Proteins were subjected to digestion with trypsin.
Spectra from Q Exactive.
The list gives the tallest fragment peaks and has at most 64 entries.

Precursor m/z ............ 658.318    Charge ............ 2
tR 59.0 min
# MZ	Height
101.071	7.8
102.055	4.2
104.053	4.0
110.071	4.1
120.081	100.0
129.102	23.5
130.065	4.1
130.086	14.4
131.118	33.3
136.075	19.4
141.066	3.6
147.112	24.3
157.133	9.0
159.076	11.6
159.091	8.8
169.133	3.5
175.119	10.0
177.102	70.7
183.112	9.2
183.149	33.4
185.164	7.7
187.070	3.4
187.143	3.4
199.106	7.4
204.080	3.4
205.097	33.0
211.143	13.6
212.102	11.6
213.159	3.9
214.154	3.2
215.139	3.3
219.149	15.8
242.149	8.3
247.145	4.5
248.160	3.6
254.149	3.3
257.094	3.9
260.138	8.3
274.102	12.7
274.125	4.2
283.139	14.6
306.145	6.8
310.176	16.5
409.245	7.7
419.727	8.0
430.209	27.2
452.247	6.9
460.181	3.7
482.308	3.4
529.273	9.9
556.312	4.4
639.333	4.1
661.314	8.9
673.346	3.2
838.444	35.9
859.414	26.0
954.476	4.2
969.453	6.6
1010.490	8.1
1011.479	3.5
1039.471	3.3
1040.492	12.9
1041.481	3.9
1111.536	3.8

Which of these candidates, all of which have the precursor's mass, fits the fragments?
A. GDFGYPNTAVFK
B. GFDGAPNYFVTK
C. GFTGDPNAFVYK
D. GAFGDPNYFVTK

Answer: C

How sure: high, 99%
Assigned peaks: y1 147.11; y2 310.18; y3 409.25; y4 556.31; y7 838.44; y7 2+ 419.73; y9 1010.49; y10 1111.54; b2 205.10; b3 306.15; y1-H2O 129.10; y1-NH3 130.09; b5-H2O 460.18; a2 177.10; internal-TG-H2O 141.07; internal-TG 159.08; internal-PN 212.10; internal-FV-CO 219.15; internal-FV 247.15; internal-TGD 274.10; internal-PNA 283.14; internal-PNAF 430.21; internal-PNAFV 529.27; immonium F 120.08; immonium Y 136.08